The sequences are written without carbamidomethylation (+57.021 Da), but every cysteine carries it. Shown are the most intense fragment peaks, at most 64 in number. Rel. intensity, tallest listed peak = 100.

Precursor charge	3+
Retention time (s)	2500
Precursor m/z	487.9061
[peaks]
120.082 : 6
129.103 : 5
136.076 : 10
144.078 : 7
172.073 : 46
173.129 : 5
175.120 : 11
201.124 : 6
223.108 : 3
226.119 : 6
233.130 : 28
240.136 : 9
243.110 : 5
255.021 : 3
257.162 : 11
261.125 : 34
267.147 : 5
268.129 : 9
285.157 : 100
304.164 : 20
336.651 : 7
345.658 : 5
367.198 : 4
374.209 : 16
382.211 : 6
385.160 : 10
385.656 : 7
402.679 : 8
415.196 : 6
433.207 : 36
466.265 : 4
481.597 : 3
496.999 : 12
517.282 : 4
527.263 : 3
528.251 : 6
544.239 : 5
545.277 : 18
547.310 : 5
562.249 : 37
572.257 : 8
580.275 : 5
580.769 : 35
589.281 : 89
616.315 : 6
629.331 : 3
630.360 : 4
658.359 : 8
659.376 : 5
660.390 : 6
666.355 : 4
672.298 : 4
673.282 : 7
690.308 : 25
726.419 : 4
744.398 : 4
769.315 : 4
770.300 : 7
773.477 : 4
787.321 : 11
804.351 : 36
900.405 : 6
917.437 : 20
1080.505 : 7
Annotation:
175.120 y1 +R
304.164 y2 +E
433.207 y3 +E
562.249 y4 +E
690.308 y5 +Q
345.658 y5^2
804.351 y6 +N
402.679 y6^2
917.437 y7 +L
1080.505 y8 +Y
589.281 y9^2 +P
172.073 b2 +NG
285.157 b3 +I
382.211 b4 +P
545.277 b5 +Y
658.359 b6 +L
415.196 y3-18
544.239 y4-18
672.298 y5-18
673.282 y5-17
336.651 y5-18^2
787.321 y6-17
900.405 y7-17
580.275 y9-18^2
580.769 y9-17^2
267.147 b3-18
268.129 b3-17
527.263 b5-18
528.251 b5-17
144.078 a2
257.162 a3
517.282 a5
630.360 a6
233.130 internal PY-28
243.110 internal NQ
261.125 internal PY
374.209 internal IPY
616.315 internal PYLNQ
136.076 imm(Y)
Proposed sequence: NGIPYLNQEEER 99%
Modified residues: none; Formula: C62H96N18O23; Theoretical neutral mass: 1460.6896 Da; Precursor error: +4.7 ppm; Share of listed intensity explained: 84%; Cleavages seen: 10 of 11; Species: Homo sapiens; Measured neutral mass: 1460.696 Da; Order taken from the database: N1-G2

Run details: Sample source (organism): Homo sapiens. Protein cleavage by trypsin. Fragmentation | HCD.